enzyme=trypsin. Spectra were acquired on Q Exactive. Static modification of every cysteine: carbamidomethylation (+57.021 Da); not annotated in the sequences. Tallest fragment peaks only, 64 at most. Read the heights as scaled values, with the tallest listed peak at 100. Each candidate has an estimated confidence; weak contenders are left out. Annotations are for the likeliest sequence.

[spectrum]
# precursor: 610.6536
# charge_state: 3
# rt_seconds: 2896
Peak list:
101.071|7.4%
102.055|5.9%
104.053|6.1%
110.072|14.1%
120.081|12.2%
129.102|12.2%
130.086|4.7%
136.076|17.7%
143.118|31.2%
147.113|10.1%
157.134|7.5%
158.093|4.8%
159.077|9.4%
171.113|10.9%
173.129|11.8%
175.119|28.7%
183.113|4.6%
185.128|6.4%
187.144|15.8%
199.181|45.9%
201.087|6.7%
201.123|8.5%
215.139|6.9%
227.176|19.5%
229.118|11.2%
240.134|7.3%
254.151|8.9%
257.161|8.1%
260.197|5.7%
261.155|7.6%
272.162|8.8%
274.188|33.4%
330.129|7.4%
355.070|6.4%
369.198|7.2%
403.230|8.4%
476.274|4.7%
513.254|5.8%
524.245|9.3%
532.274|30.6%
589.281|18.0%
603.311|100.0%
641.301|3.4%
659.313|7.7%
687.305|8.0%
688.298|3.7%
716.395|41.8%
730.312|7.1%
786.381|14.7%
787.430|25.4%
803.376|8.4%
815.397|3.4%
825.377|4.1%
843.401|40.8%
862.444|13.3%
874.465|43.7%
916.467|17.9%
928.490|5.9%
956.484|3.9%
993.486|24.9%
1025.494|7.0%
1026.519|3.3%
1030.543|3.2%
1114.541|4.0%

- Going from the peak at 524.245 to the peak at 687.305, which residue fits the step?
  Gap: 163.060 | Match: tyrosine (Y) | Residue mass: 163.063

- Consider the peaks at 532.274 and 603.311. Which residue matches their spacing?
  Taking the difference yields 71.037, in agreement with alanine (A), residue mass 71.037.

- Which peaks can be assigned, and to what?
  y(5) 603.311
y(8) 874.465
y(6) 716.395
b(8) 843.401
y(2) 274.188
internal-GI-28 143.118
y(4) 532.274
y(1) 175.119
y(7) 787.430
Y immonium 136.076
b(7) 786.381
H immonium 110.072
internal-IS-28 173.129
internal-EV 229.118
internal-GI 171.113
internal-SA 159.077
b(5) 524.245
a(3) 272.162
internal-IS 201.123
y(3) 403.230
y(2)-17 257.161
b(6) 687.305
a(6) 659.313
internal-AI-28 157.134
internal-AEE 330.129
a(2) 215.139
internal-AE 201.087
internal-AI 185.128
E immonium 102.055
a(9) 928.490
b(10)-18^2 513.254
y(1)-17 158.093
internal-IS-18 183.113
b(9) 956.484

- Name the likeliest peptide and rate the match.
  IEGHSYVGISAIAEEVR [high, 99%]

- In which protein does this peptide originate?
  Pyruvate, phosphate dikinase (TPE_0041, S6A7R4, Treponema pedis), residues 716 to 732.

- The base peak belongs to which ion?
  m/z 603.311 is assigned as y(5), that is, the last 5 residues (AEEVR), charge 1+.

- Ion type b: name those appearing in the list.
  b5, b6, b7, b8 and b9.